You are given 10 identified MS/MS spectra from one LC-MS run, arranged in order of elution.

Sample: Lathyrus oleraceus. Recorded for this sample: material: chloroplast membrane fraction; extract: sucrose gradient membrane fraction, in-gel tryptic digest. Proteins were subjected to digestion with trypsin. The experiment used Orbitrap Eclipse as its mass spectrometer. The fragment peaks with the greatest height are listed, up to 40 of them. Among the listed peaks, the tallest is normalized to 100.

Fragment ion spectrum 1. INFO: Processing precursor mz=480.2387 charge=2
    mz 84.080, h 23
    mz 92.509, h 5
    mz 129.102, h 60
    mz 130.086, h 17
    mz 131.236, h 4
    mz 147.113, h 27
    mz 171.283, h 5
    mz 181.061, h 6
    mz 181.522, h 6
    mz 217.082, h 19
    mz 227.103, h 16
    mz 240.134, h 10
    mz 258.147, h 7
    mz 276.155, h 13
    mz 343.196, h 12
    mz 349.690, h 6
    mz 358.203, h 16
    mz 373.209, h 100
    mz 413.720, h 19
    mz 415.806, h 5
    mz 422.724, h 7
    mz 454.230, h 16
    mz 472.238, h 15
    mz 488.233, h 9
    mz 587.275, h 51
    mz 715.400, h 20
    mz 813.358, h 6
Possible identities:
#1 DEKVDPEK: 0.99
Mass error: +2.2 ppm
Intensity explained: 92%
Interpreted peaks: 147.113: y1, 276.155: y2, 373.209: y3, 488.233: y4, 715.400: y6, 358.203: y6++, 422.724: y7++, 472.238: b4, 587.275: b5, 813.358: b7, 129.102: y1-H2O, 130.086: y1-NH3, 258.147: y2-H2O, 349.690: y6-NH3++, 413.720: y7-H2O++, 454.230: b4-H2O, 217.082: a2, 227.103: PE internal, 343.196: KVD internal, 84.080: immonium K-NH3

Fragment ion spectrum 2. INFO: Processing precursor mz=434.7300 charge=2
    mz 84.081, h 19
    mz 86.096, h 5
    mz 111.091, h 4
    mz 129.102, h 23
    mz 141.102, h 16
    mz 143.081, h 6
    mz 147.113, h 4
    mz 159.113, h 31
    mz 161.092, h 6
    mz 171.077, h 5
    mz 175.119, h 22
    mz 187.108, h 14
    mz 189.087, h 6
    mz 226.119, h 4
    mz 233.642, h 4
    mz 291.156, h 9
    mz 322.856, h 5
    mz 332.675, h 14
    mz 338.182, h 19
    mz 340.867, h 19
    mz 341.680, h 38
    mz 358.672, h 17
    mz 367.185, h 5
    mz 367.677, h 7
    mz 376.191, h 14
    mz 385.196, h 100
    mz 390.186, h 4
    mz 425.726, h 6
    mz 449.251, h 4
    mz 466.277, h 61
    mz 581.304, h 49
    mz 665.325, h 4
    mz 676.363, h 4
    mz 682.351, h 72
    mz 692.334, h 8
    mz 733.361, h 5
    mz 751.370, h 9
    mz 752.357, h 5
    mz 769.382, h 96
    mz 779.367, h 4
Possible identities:
#1 VSTDKYR: 0.99
Mass error: +0.5 ppm
Intensity explained: 81%
Interpreted peaks: 175.119: y1, 338.182: y2, 466.277: y3, 581.304: y4, 291.156: y4++, 682.351: y5, 341.680: y5++, 769.382: y6, 385.196: y6++, 187.108: b2, 449.251: y3-NH3, 665.325: y5-NH3, 332.675: y5-H2O++, 751.370: y6-H2O, 752.357: y6-NH3, 376.191: y6-H2O++, 159.113: a2, 425.726: precursor-H2O++, 161.092: ST-CO internal, 171.077: ST-H2O internal, 189.087: ST internal, 84.081: immonium K-NH3

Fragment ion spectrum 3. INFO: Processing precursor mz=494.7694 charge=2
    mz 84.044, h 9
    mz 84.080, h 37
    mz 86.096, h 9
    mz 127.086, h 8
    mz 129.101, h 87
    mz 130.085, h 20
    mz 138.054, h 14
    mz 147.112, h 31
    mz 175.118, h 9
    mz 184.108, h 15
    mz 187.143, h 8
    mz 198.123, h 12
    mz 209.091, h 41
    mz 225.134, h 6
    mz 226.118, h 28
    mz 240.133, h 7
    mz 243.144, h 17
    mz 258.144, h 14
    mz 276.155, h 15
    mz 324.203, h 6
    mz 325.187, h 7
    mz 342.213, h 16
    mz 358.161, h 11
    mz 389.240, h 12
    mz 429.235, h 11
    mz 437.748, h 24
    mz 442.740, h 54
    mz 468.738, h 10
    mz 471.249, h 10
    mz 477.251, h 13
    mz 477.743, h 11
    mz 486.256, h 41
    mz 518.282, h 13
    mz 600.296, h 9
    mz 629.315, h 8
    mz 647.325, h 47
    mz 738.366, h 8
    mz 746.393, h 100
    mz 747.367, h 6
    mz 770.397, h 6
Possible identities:
#1 NKVEELEK: 0.99
Mass error: +0.6 ppm
Intensity explained: 73%
Interpreted peaks: 147.112: y1, 276.155: y2, 389.240: y3, 518.282: y4, 647.325: y5, 746.393: y6, 437.748: y7++, 243.144: b2, 342.213: b3, 471.249: b4, 600.296: b5, 129.101: y1-H2O, 130.085: y1-NH3, 258.144: y2-H2O, 629.315: y5-H2O, 429.235: y7-NH3++, 225.134: b2-H2O, 226.118: b2-NH3, 324.203: b3-H2O, 325.187: b3-NH3, 486.256: precursor-NH3++, 358.161: VEE internal, 84.044: immonium E-H2O, 84.080: immonium K-NH3, 86.096: immonium L/I

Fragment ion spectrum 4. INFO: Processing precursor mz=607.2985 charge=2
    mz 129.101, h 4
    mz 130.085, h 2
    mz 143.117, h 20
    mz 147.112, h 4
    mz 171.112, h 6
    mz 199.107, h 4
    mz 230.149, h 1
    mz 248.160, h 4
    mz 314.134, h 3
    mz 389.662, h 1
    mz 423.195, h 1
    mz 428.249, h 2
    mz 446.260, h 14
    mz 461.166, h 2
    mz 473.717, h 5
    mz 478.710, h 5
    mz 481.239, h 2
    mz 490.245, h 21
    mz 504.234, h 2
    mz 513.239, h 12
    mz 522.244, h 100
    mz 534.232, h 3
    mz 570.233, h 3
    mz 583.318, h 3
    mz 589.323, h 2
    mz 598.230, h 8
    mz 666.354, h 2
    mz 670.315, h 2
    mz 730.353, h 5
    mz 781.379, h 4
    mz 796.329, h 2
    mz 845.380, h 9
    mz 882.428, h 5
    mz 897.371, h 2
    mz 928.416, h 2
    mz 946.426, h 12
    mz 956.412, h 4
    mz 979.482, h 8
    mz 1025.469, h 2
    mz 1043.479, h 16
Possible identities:
#1 GIPTDM(ox)HPTTK: 0.99
Mass error: +1.3 ppm
Intensity explained: 91%
Interpreted peaks: 147.112: y1, 248.160: y2, 446.260: y4, 583.318: y5, 730.353: y6, 845.380: y7, 423.195: y7++, 946.426: y8, 473.717: y8++, 1043.479: y9, 522.244: y9++, 171.112: b2, 129.101: y1-H2O, 130.085: y1-NH3, 230.149: y2-H2O, 428.249: y4-H2O, 666.354: y6-CH4SO, 781.379: y7-CH4SO, 882.428: y8-CH4SO, 928.416: y8-H2O, 979.482: y9-CH4SO, 1025.469: y9-H2O, 490.245: y9-CH4SO++, 513.239: y9-H2O++, 143.117: a2, 199.107: PT internal, 314.134: PTD internal, 461.166: PTDM(ox) internal, 598.230: PTDM(ox)H internal

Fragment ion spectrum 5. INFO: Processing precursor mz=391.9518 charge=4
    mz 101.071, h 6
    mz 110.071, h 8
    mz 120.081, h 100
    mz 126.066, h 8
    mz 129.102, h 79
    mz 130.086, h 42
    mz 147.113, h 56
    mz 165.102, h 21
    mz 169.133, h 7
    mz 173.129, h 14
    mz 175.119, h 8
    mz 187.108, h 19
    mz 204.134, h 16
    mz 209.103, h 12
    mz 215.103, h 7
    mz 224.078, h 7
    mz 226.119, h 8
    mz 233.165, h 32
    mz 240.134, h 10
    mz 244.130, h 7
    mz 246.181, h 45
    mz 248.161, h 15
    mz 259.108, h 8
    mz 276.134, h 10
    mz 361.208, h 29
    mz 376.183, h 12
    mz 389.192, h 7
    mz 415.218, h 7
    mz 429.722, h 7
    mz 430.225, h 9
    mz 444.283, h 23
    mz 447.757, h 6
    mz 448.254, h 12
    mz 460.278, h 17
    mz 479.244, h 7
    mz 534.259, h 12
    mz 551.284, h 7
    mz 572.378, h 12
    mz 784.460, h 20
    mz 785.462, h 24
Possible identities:
#1 KEEFKDEAGAVDVK: 0.90
Mass error: +0.0 ppm
Intensity explained: 57%
Interpreted peaks: 147.113: y1, 246.181: y2, 361.208: y3, 460.278: y4, 534.259: b4, 389.192: b6++, 129.102: y1-H2O, 130.086: y1-NH3, 240.134: b2-H2O, 187.108: VD-CO internal, 215.103: VD internal, 244.130: KD internal, 120.081: immonium F

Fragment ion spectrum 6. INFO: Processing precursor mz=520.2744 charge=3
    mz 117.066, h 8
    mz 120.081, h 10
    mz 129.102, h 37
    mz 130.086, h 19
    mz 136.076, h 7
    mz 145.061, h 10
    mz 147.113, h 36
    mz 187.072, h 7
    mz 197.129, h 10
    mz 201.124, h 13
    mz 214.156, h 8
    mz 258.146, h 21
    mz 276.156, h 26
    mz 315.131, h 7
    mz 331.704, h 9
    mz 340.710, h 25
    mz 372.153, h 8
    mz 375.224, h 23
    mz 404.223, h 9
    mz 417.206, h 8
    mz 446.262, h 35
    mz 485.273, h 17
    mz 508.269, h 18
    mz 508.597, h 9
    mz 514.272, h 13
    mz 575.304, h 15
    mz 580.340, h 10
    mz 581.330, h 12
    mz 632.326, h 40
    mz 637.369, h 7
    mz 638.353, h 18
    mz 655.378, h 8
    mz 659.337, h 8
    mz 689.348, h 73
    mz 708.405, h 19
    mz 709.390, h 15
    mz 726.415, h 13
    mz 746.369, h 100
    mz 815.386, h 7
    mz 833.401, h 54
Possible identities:
#1 QLKLDGASGGGEAVEK: 0.99
Mass error: +1.0 ppm
Intensity explained: 83%
Interpreted peaks: 147.113: y1, 276.156: y2, 375.224: y3, 446.262: y4, 575.304: y5, 632.326: y6, 689.348: y7, 746.369: y8, 833.401: y9, 417.206: y9++, 659.337: y14++, 655.378: b6, 726.415: b7, 129.102: y1-H2O, 130.086: y1-NH3, 258.146: y2-H2O, 815.386: y9-H2O, 580.340: b5-H2O, 581.330: b5-NH3, 637.369: b6-H2O, 638.353: b6-NH3, 708.405: b7-H2O, 709.390: b7-NH3, 214.156: a2, 514.272: precursor-H2O+++, 117.066: SG-CO internal, 145.061: SG internal, 187.072: GE internal, 315.131: GGEA internal

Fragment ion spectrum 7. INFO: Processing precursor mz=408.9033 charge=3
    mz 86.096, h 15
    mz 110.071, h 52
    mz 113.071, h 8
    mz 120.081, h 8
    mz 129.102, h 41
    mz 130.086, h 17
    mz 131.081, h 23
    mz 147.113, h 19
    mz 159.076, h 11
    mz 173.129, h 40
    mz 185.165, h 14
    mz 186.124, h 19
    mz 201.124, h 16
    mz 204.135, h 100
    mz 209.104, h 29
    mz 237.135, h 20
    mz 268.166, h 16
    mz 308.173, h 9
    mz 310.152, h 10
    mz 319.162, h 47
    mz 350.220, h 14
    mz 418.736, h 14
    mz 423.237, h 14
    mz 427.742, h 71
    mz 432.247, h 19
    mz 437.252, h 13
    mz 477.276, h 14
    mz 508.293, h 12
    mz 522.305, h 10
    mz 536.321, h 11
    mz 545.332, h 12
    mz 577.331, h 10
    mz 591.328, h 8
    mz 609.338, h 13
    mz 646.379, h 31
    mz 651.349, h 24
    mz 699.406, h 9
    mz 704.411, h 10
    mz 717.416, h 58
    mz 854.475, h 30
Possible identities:
#1 ASLVHATLIDGK: 0.99
Mass error: +0.6 ppm
Intensity explained: 86%
Interpreted peaks: 147.113: y1, 204.135: y2, 319.162: y3, 432.247: y4, 545.332: y5, 646.379: y6, 717.416: y7, 854.475: y8, 427.742: y8++, 477.276: y9++, 577.331: y11++, 159.076: b2, 508.293: b5, 129.102: y1-H2O, 130.086: y1-NH3, 186.124: y2-H2O, 699.406: y7-H2O, 418.736: y8-H2O++, 131.081: a2, 173.129: SL-CO internal, 201.124: SL internal, 209.104: HA internal, 237.135: VH internal, 308.173: VHA internal, 310.152: HAT internal, 350.220: LVH internal, 423.237: HATL internal, 437.252: SLVH internal, 86.096: immonium L/I, 110.071: immonium H

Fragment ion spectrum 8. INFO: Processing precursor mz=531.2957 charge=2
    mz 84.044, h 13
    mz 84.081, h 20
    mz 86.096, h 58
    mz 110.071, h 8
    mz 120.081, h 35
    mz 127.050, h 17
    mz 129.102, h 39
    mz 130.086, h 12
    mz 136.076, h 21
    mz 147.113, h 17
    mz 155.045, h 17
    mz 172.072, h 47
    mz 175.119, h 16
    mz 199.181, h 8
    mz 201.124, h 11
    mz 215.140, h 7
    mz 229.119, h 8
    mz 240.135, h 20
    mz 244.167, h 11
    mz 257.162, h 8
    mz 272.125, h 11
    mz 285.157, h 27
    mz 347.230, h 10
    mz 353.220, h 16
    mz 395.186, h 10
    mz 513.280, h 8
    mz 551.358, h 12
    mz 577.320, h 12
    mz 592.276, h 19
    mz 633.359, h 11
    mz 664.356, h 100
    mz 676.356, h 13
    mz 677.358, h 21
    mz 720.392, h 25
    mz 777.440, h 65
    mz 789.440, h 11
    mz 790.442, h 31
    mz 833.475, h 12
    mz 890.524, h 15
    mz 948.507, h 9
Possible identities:
#1 GNLLSTESLK: 0.99
Mass error: +0.4 ppm
Intensity explained: 57%
Interpreted peaks: 147.113: y1, 347.230: y3, 577.320: y5, 664.356: y6, 777.440: y7, 890.524: y8, 172.072: b2, 285.157: b3, 129.102: y1-H2O, 130.086: y1-NH3, 155.045: b2-NH3, 257.162: a3, 201.124: LS internal, 84.044: immonium E-H2O, 84.081: immonium K-NH3, 86.096: immonium L/I

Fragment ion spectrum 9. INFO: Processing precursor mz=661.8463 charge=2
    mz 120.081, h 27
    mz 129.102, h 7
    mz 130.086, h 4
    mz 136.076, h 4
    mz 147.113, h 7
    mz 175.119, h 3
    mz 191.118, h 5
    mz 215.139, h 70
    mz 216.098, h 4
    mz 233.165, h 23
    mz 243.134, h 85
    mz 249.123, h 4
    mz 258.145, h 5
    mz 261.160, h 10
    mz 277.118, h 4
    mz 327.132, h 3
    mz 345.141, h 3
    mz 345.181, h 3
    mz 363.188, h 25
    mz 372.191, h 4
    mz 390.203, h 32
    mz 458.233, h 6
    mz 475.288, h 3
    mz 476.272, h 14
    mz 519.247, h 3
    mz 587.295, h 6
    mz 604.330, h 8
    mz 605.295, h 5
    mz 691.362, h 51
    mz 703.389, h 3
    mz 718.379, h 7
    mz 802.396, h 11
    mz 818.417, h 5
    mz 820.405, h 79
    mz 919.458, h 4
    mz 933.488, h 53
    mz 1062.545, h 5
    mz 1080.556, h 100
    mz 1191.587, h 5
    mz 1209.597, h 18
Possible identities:
#1 IEFLESQISEK: 0.99
Mass error: +1.1 ppm
Intensity explained: 93%
Interpreted peaks: 147.113: y1, 363.188: y3, 476.272: y4, 604.330: y5, 691.362: y6, 820.405: y7, 933.488: y8, 1080.556: y9, 1209.597: y10, 243.134: b2, 390.203: b3, 129.102: y1-H2O, 130.086: y1-NH3, 258.145: y2-H2O, 345.181: y3-H2O, 802.396: y7-H2O, 1062.545: y9-H2O, 1191.587: y10-H2O, 372.191: b3-H2O, 215.139: a2, 216.098: SQ internal, 233.165: FL-CO internal, 249.123: EF-CO internal, 261.160: FL internal, 277.118: EF internal, 327.132: ESQ-H2O internal, 345.141: ESQ internal, 519.247: EFLE internal, 120.081: immonium F

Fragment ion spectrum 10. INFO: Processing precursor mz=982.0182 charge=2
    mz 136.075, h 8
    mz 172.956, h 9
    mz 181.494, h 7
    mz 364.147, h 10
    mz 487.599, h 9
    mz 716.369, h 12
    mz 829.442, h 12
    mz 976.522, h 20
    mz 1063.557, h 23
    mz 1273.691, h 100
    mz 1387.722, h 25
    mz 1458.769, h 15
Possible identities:
#1 LVYEANPLSFIVEQAGGR: 0.90
Mass error: +0.4 ppm
Intensity explained: 81%
Interpreted peaks: 716.369: y7, 976.522: y9, 1063.557: y10, 1273.691: y12, 1387.722: y13, 1458.769: y14, 136.075: immonium Y